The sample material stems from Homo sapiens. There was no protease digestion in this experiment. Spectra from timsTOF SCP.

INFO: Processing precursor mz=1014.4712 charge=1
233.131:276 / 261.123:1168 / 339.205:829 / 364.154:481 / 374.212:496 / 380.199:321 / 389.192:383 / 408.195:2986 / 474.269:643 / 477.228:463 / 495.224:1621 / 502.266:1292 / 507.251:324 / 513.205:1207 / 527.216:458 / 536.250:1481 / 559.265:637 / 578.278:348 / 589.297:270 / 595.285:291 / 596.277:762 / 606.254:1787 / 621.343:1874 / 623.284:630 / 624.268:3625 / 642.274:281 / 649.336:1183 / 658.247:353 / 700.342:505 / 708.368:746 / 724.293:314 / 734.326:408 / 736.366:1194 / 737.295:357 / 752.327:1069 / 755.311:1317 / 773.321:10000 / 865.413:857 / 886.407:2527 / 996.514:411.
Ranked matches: {"GALPYFSEM": "very high, 99%"}
Mods: none
Molecular formula: C47H67N9O14S
Theoretical neutral mass: 1013.4528 Da
Precursor error: +10.9 ppm
Intensity explained: 75%
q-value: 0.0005
From protein: Integrator complex subunit 11 (INTS11, Q5TA45)
Position in protein: 75-83
Stretches of unproven order: G1-A2
Peak annotations: int. PY-CO 233.131, int. PY 261.123, b4 339.205, int. FSE 364.154, int. LPY 374.212, int. PYF 408.195, a5 474.269, int. PYFS 495.224, b5 502.266, y4 513.205, int. YFSE 527.216, a6 621.343, int. PYFSE 624.268, b6 649.336, a7 708.368, b7 736.366, y6-H2O 755.311, y6 773.321, b8 865.413, y7 886.407